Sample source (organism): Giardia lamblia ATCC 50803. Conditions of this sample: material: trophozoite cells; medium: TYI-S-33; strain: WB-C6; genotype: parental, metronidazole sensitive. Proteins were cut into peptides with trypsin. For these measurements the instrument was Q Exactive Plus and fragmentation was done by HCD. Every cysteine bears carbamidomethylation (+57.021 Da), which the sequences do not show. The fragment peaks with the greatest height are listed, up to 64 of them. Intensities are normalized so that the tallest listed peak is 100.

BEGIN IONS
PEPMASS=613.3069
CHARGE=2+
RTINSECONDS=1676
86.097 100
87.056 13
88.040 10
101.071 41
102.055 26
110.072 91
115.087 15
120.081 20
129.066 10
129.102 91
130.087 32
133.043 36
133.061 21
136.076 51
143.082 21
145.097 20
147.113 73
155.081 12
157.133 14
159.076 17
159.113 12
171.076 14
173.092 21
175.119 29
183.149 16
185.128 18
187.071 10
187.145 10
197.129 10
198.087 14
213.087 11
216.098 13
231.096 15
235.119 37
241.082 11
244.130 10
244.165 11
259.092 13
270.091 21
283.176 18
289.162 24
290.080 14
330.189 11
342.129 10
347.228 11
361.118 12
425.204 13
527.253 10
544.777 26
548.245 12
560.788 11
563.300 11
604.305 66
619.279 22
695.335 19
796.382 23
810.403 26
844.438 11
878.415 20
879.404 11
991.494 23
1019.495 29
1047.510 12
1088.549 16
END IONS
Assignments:
ion	m/z
y1 +K	147.113
y3 +SL	347.228
y5 +SE	563.300
y8 +DAE	878.415
y9 +L	991.494
y10 +P	1088.549
y10 2+	544.777
b2 +HP	235.119
y1-H2O	129.102
y1-NH3	130.087
b3-H2O	330.189
parent-H2O 2+	604.305
immonium L/I	86.097
immonium D	88.040
immonium E	102.055
immonium H	110.072
Sequence: HPLDAESESLK 99%
Modified residues: none
Monoisotopic mass: 1224.5986 Da
Precursor error: +0.5 ppm
Bonds covered: 6 of 10
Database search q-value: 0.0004
From protein: Peter pan protein (GL50803_0015566, A8BFL3)
Protein positions: 193-203
Organism: Giardia intestinalis
Neutral mass: 1224.599 Da